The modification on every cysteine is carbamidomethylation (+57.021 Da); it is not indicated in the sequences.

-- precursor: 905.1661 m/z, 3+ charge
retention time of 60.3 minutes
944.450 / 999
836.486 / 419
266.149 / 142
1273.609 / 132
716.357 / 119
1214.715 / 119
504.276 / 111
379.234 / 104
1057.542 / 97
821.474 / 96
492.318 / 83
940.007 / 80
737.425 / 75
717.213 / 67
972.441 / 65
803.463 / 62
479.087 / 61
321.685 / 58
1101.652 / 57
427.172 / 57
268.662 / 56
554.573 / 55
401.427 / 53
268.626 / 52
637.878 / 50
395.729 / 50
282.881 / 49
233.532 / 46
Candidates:
1. VLGQDPLIPPALLISEIPMPDESLR (confidence 0.90)
PTMs: none; Chemical formula: C123H205N29O37S; Error: -0.3 ppm; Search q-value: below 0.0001; Organism: Chaetomium thermophilum; Residues the ladder does not order: V1-I8, P9-L12, S15-E16, P18-M19, P20-D21, E22-R25
Peak identities:
504.276 y4
716.357 y6
944.450 y8
1057.542 y9
1273.609 y11
836.486 b8
1214.715 b12
266.149 PPA internal
379.234 IPPA internal
492.318 PPALL internal

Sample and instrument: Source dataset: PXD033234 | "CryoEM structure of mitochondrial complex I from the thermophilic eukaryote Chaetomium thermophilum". Species of origin: Thermochaetoides thermophila. Sample details: material: purified mitochondrial complex I. Digest: trypsin. The peptide ions were fragmented by HCD; the mass spectrometer was Orbitrap Fusion Lumos.